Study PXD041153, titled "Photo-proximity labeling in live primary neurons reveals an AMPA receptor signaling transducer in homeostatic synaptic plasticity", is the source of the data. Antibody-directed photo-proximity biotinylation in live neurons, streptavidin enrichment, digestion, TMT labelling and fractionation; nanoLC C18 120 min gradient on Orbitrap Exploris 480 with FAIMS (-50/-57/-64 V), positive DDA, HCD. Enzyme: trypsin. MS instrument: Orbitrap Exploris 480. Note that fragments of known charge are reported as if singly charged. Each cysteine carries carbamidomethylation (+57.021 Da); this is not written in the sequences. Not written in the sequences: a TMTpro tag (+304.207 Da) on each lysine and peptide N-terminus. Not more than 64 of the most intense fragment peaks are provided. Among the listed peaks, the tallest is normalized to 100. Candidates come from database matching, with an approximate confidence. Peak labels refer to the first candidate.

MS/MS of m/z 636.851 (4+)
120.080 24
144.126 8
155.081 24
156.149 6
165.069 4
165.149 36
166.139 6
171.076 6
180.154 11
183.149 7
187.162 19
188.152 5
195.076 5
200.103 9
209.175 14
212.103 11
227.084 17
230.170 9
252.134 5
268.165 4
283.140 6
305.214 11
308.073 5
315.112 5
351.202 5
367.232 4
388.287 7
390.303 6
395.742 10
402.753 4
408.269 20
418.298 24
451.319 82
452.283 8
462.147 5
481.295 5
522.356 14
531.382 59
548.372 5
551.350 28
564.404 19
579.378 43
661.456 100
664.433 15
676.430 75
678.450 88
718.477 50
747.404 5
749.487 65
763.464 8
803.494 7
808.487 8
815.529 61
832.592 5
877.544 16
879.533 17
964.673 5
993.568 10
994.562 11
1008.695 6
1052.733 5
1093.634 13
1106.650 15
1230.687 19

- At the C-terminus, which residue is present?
  Lysine, K.

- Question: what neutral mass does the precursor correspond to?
  M = (m/z − 1.00728) × 4 = 2543.375 Da.

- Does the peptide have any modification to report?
  Yes: oxidation on M9.

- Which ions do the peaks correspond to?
  y(1) at 451.319; y(2) at 522.356; y(3) at 579.378; y(4) at 676.430; y(5) at 763.464; b(1) at 452.283; b(2) at 551.350; b(3) at 664.433; b(5) at 808.487; b(6) at 879.533; b(7) at 993.568; b(8) at 1106.650; PGL internal at 268.165; CPG internal at 315.112; M[Oxidation]CPG internal at 462.147; F immonium at 120.080; whole tag at 305.214; b(7) iso1 at 994.562

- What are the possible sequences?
  FVLSGANIM[Oxidation]CPGLTSPGAK (very high, 98%)

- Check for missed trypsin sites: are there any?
  Missed cleavages: none.

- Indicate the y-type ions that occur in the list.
  y1, y2, y3, y4 and y5.

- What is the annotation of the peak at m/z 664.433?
  Peak m/z 664.433 -> b(3): the first 3 residues (FVL), charge 1+.